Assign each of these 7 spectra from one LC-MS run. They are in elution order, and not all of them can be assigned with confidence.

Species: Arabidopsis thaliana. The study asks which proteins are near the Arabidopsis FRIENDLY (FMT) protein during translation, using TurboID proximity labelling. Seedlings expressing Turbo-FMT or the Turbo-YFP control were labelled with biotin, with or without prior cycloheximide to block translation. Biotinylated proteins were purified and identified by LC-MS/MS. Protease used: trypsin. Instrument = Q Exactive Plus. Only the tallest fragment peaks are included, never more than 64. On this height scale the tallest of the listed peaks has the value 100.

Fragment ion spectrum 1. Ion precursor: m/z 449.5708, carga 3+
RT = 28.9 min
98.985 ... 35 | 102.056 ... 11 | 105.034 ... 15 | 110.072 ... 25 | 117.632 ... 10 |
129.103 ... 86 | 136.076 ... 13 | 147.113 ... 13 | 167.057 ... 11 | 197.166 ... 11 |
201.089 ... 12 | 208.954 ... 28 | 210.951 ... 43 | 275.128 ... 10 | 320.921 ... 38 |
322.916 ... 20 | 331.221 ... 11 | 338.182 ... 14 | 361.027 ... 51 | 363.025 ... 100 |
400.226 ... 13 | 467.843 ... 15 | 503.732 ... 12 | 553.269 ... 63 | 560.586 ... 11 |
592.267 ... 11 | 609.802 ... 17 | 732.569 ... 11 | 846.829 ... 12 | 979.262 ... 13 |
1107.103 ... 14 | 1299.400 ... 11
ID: KIVSEN[+0.9840]ETNRR (0.85); or KIVSENETN[+0.9840]RR (0.10)
Positional isomers that this scan does not fully resolve.
Elemental formula: C54H95N19O21
Calculated monoisotopic mass: 1345.6950 Da
Mass error: -3.3 ppm
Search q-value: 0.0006
Peaks accounted for (best match): 102.06 -> imm E, 331.22 -> y2+, 338.18 -> y5++, 503.73 -> y8++, 553.27 -> y9++, 609.80 -> y10++

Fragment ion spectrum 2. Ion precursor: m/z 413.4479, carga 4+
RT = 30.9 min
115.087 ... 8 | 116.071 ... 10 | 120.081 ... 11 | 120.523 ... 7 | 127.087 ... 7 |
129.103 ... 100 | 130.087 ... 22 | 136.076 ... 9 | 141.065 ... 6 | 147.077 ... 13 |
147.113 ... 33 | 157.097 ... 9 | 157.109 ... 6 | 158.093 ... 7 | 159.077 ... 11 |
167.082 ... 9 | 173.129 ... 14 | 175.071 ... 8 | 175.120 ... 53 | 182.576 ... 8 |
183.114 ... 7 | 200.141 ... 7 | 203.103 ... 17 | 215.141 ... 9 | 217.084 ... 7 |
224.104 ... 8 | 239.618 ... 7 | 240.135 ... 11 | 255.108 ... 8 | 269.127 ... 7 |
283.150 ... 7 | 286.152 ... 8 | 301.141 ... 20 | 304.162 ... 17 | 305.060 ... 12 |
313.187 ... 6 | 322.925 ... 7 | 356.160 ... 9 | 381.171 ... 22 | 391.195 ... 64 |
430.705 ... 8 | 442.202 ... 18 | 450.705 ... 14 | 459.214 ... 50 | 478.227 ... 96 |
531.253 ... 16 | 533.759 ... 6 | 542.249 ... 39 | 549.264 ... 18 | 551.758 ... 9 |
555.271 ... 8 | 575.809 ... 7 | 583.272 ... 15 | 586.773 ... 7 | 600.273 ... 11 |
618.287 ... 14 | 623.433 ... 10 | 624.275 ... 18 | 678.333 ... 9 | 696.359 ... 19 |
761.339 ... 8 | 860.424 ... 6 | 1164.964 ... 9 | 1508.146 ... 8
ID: KQDDHHVGPSASSER with an M+1 precursor (0.99)
Elemental formula: C66H104N24O26
Calculated monoisotopic mass: 1648.7554 Da
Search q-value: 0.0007
Peaks accounted for: 120.08 -> b2-H2O++, 129.10 -> internal VG-CO, 141.07 -> internal SA-H2O, 147.08 -> internal SS-CO, 157.10 -> internal VG, 157.11 -> y1-H2O+, 158.09 -> y1-NH3+, 159.08 -> internal SA, 175.07 -> internal SS, 175.12 -> y1+, 217.08 -> internal SE, 239.62 -> y4++, 240.14 -> b2-NH3+, 286.15 -> y2-H2O+, 304.16 -> y2+, 381.17 -> b6++, 391.20 -> y3+, 430.71 -> b7++, 450.71 -> b8-NH3++, 459.21 -> b8++, 478.23 -> y4+, 531.25 -> y5-H2O+, 542.25 -> b10-H2O++, 549.26 -> y5+, 586.77 -> b11++, 618.29 -> y6-H2O+, 624.28 -> b5+, 761.34 -> b6+

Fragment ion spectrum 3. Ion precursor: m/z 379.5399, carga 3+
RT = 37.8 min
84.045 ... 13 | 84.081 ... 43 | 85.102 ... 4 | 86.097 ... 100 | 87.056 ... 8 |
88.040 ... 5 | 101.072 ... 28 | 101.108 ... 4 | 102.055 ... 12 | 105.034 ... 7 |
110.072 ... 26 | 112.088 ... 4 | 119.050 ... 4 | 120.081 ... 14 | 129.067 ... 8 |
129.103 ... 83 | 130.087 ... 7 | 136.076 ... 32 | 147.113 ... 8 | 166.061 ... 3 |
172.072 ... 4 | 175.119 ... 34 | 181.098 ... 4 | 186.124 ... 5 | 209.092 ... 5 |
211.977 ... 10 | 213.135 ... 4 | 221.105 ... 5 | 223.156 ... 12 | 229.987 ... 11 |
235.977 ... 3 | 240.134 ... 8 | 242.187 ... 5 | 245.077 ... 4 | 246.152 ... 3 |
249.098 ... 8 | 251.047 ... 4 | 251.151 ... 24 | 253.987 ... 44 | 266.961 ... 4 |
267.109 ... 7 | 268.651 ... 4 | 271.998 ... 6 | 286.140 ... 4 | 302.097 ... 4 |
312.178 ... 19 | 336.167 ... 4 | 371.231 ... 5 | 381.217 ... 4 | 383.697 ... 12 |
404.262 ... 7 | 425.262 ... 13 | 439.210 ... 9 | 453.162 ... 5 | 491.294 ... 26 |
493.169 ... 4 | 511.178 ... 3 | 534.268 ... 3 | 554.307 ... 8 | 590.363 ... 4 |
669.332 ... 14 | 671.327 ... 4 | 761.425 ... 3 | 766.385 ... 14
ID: IKEPN[+0.9840]EIHR (0.98)
Elemental formula: C49H81N15O16
Calculated monoisotopic mass: 1135.5986 Da
Mass error: -0.6 ppm
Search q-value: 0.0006
Peaks accounted for: 84.05 -> imm E-H2O, 84.08 -> imm K-NH3, 86.10 -> imm L/I, 101.11 -> imm K, 102.06 -> imm E, 110.07 -> imm H, 112.09 -> imm R-NH3, 175.12 -> y1+, 213.14 -> y3++, 242.19 -> b2+, 268.65 -> y4-H2O++, 312.18 -> y2+, 371.23 -> b3+, 383.70 -> y6++, 425.26 -> y3+, 439.21 -> y7-H2O++, 554.31 -> y4+, 669.33 -> y5+, 766.39 -> y6+

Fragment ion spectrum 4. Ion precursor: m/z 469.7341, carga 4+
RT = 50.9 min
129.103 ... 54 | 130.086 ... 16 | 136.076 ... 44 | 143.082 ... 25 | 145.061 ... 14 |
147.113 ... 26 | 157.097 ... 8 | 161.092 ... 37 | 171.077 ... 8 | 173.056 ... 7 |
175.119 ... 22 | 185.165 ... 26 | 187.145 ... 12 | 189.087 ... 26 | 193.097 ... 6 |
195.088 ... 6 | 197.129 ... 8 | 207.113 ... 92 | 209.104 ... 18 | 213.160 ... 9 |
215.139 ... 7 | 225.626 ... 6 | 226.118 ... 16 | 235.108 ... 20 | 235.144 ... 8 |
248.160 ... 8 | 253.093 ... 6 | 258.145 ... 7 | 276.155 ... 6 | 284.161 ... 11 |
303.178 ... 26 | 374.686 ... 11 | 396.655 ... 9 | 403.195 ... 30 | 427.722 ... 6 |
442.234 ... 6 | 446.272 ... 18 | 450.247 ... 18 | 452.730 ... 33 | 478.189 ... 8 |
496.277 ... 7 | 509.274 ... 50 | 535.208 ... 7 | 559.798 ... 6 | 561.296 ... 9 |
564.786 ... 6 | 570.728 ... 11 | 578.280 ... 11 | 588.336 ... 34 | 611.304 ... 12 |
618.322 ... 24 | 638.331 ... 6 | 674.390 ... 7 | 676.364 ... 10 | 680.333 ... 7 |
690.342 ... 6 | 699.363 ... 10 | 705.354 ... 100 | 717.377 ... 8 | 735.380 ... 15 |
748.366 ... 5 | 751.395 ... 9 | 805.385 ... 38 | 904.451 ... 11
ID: N[+0.9840]GVAHQLSVDHEPSKEK (0.90)
Elemental formula: C79H126N24O29
Calculated monoisotopic mass: 1874.9123 Da
Mass error: -2.6 ppm
Peaks accounted for: 129.10 -> y1-H2O+, 130.09 -> y1-NH3+, 145.06 -> a2+, 147.11 -> y1+, 173.06 -> b2+, 258.15 -> y2-H2O+, 276.16 -> y2+, 427.72 -> y7++, 578.28 -> y10++, 588.34 -> y5+, 690.34 -> y12-NH3++, 699.36 -> y6-H2O+, 717.38 -> y6+

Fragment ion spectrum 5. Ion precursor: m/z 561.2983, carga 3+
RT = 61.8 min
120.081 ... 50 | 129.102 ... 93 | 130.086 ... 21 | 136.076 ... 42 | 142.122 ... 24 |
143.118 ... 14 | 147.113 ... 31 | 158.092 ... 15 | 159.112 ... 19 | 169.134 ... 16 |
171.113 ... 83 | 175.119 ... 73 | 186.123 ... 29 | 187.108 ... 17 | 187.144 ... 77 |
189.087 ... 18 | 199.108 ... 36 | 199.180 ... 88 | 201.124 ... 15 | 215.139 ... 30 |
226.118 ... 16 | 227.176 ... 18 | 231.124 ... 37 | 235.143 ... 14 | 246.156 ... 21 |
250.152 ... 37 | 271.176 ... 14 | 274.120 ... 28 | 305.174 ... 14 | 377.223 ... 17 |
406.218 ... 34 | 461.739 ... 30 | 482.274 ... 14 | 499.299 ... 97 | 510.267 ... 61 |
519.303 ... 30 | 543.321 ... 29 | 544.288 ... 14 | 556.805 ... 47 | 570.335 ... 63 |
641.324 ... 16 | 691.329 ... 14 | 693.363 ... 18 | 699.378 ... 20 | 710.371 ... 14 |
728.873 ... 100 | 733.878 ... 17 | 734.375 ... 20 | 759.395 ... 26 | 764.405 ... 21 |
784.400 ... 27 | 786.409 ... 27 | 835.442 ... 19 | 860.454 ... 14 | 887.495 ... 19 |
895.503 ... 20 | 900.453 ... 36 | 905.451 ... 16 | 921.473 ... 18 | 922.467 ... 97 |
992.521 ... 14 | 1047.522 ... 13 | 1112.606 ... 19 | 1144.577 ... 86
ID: LTGKHPFNSEAPLNR with an M+1 precursor (0.99)
Elemental formula: C74H117N23O22
Calculated monoisotopic mass: 1679.8744 Da
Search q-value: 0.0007
Peaks accounted for: 120.08 -> imm F, 158.09 -> y1-NH3+, 175.12 -> y1+, 187.14 -> a2+, 215.14 -> b2+, 250.15 -> y4++, 482.27 -> y4-NH3+, 499.30 -> y4+, 519.30 -> b5-H2O+, 570.34 -> y5+, 641.32 -> y11++, 699.38 -> y6+, 733.88 -> y13++, 734.38 -> y13++ iso1, 764.41 -> b7-NH3+, 784.40 -> y14++, 786.41 -> y7+, 900.45 -> y8+, 1047.52 -> y9+, 1144.58 -> y10+

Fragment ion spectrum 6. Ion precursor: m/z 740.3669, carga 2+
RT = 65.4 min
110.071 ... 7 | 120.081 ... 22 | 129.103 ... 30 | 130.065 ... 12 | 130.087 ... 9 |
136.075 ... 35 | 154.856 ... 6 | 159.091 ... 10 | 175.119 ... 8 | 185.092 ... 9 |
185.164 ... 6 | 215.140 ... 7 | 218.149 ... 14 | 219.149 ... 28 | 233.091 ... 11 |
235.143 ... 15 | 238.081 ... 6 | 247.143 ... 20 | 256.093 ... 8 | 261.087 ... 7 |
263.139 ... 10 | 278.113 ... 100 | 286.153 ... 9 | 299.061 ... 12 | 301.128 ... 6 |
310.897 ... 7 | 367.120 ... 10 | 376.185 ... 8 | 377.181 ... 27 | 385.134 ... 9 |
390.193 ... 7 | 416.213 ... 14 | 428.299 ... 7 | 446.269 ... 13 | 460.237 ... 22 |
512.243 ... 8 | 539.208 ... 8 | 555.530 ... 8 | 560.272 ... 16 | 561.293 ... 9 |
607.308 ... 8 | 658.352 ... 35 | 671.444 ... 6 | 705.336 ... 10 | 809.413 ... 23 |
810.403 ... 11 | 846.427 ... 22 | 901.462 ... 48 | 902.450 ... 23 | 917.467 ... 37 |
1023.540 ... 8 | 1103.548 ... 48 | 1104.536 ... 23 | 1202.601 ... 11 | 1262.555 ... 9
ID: YNVWASTPN[+0.9840]GNKK (0.98)
Elemental formula: C66H98N18O21
Calculated monoisotopic mass: 1478.7154 Da
Mass error: +2.6 ppm
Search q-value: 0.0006
Peaks accounted for: 129.10 -> y1-H2O+, 130.09 -> y1-NH3+, 136.08 -> imm Y, 159.09 -> imm W, 261.09 -> b2-NH3+, 278.11 -> b2+, 286.15 -> internal VW, 377.18 -> b3+, 446.27 -> y4+, 512.24 -> internal PN[+0.9840]GNK, 561.29 -> y5+, 658.35 -> y6+, 846.43 -> y8+, 917.47 -> y9+, 1103.55 -> y10+, 1202.60 -> y11+

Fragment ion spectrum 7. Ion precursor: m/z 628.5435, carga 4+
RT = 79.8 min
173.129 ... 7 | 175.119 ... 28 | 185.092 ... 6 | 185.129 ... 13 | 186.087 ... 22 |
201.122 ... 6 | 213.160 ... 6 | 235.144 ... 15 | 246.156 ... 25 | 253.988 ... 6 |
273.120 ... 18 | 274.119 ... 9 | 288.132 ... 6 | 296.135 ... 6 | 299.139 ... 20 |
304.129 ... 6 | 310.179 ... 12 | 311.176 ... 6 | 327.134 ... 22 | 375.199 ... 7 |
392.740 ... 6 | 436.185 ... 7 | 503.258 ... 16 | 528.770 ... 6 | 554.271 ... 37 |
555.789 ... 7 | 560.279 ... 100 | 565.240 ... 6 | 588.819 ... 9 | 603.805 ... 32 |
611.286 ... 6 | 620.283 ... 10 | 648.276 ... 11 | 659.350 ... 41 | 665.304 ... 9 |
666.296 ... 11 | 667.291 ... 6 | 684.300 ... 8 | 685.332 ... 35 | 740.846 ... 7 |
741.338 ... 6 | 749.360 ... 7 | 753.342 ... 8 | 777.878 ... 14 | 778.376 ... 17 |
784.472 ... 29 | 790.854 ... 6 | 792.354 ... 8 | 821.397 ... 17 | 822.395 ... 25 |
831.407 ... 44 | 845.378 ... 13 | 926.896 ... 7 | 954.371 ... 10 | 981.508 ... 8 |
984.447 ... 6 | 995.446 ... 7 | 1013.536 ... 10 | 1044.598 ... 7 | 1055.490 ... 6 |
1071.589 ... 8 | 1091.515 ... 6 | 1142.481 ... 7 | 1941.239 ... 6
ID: N[+0.9840]NYRNAHSATTWSGQYVGGAEAR (0.55); or NN[+0.9840]YRNAHSATTWSGQYVGGAEAR (0.20); or NNYRN[+0.9840]AHSATTWSGQYVGGAEAR (0.10)
Positional isomers that this scan does not fully resolve.
Peaks accounted for (best match): 175.12 -> y1+, 186.09 -> internal GGA, 246.16 -> y2+, 273.12 -> internal SGQ, 296.14 -> internal AHS, 375.20 -> y3+, 436.19 -> internal SGQY, 503.26 -> y5+, 560.28 -> y6+, 659.35 -> y7+, 845.38 -> b15++, 926.90 -> b16++